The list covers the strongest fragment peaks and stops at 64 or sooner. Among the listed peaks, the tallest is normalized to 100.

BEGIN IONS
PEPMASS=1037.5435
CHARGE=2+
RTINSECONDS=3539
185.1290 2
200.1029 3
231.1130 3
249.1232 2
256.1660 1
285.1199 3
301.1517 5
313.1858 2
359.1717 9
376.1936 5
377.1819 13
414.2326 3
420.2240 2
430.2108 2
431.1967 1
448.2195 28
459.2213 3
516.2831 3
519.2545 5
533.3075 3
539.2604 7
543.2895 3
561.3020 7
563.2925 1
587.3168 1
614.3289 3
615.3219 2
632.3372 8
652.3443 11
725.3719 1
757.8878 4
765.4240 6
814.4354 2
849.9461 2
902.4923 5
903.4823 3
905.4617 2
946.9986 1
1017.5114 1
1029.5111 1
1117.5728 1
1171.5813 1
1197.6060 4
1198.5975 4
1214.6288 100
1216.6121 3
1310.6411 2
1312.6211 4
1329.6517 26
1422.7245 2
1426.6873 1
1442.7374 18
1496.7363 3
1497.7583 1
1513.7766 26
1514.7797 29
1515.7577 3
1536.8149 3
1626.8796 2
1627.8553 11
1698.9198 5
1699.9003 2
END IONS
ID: FTQAIALDPTNHILYSNR 99%
Modifications: none
Formula: C93H144N26O28
Mass error: +3.9 ppm
Intensity explained: 83%
Cleavages seen: 13 of 17
Protein match: STI1 domain-containing protein (SMACR_01394, A0A8S8ZUE7)
Position in protein: 27-44
Neutral mass: 2073.072 Da
Ion assignments:
- 185.1290: internal AI
- 200.1029: internal QA
- 231.1130: b2-H2O
- 249.1232: b2
- 256.1660: internal AIA
- 301.1517: internal TQA
- 313.1858: internal QAI
- 359.1717: b3-H2O
- 376.1936: y3
- 377.1819: b3
- 414.2326: internal TQAI
- 420.2240: a4
- 430.2108: b4-H2O
- 431.1967: b4-NH3
- 448.2195: b4
- 533.3075: a5
- 539.2604: y4
- 543.2895: b5-H2O
- 561.3020: b5
- 563.2925: internal PTNHI
- 614.3289: b6-H2O
- 632.3372: b6
- 652.3443: y5
- 765.4240: y6
- 849.9461: b15 2+
- 902.4923: y7
- 1117.5728: y9
- 1197.6060: y10-NH3
- 1214.6288: y10
- 1312.6211: y11-NH3
- 1329.6517: y11
- 1422.7245: b13
- 1442.7374: y12
- 1496.7363: y13-NH3
- 1513.7766: y13
- 1514.7797: y13 iso1

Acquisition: Organism: Sordaria macrospora. Experimental condition: strain: R19027 (wild type); genotype: wild type; genome: PRJNA391581; material: mycelium; time: 7 days; medium: BMM liquid medium; method: trypsin digestion, pH 8. Proteins were digested with trypsin.